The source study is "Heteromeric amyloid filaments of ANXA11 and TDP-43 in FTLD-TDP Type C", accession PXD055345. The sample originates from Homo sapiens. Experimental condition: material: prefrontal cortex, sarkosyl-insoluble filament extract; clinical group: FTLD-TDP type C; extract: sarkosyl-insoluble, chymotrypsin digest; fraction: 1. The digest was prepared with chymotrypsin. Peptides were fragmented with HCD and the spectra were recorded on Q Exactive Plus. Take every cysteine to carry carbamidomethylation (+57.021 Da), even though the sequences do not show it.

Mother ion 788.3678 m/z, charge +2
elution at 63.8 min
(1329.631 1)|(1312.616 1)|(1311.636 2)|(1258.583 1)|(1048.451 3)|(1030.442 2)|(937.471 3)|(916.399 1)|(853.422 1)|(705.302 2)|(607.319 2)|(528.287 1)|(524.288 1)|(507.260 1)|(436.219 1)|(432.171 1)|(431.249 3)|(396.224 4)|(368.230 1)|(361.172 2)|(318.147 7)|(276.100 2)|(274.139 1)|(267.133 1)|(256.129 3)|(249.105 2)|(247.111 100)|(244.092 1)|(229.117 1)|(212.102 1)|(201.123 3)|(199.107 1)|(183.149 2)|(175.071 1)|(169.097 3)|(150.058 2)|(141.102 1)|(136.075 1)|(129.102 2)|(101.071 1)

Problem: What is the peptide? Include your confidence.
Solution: SSVSSQETQGGPLAPM [99%]

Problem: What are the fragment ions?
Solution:
150.06 y1
247.11 y2
318.15 y3
528.29 y5
175.07 b2
274.14 b3
361.17 b4
705.30 b7
1048.45 b11
1258.58 b13
1329.63 b14
853.42 y9-H2O
256.13 b3-H2O
916.40 b9-H2O
1030.44 b11-H2O
141.10 internal AP-CO
169.10 internal AP
212.10 internal GGP
432.17 internal SSQE
101.07 imm Q

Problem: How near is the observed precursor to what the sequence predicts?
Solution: The error is -2.3 ppm relative to the theoretical m/z of 788.3696.